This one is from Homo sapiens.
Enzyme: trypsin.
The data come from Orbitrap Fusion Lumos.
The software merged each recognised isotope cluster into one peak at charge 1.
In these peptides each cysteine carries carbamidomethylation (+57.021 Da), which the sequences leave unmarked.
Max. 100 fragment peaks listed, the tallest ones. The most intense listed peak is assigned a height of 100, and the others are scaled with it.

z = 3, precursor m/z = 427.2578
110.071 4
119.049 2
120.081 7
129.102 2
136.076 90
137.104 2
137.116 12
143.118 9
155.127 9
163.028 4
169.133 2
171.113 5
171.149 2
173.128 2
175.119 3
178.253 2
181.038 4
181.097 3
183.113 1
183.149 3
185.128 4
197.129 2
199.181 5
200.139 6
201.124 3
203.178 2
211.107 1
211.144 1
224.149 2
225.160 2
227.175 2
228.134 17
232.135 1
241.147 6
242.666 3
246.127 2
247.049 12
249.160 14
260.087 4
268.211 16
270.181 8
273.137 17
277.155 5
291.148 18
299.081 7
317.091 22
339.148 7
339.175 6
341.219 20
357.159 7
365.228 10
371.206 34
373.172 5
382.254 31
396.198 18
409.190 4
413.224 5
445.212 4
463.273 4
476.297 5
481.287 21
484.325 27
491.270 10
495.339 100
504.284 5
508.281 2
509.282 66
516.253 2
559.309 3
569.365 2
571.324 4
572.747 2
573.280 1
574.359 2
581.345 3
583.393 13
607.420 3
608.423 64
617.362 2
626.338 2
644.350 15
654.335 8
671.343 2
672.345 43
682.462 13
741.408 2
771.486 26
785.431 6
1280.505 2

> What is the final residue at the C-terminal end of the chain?
K = lysine.

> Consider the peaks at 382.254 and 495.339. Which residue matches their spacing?
The step is 113.085; leucine or isoleucine (L/I) has residue mass 113.084 and matches it.

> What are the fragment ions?
- 495.339: y4
- 136.076: Imm-Y
- 509.282: b5
- 608.423: y5
- 672.345: b6
- 382.254: y3
- 771.486: y6
- 481.287: a5
- 341.219: int. IIN
- 396.198: b4
- 228.134: int. IN
- 268.211: y2
- 644.350: a6
- 249.160: int. IY-CO
- 137.116: y1-H2O
- 365.228: y3-NH3
- 491.270: b5-H2O
- 155.127: y1
- 143.118: int. GI-CO
- 654.335: b6-H2O
- 785.431: b7
- 200.139: int. IN-CO
- 339.175: b3
- 277.155: int. IY
- 373.172: int. SDGI
- 504.284: int. YIIN
- 199.181: int. II-CO
- 171.113: int. GI
- 260.087: int. SDG
- 227.175: int. II
- 224.149: b2

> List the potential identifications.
{"K[Label:13C(6)15N(2)]SDGIYIINLK[Label:13C(6)15N(2)]": "99%"}

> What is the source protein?
Small ribosomal subunit protein uS2B (RPSA2, A0A8I5KQE6), residues 42 to 52 (shared; other genes: 1).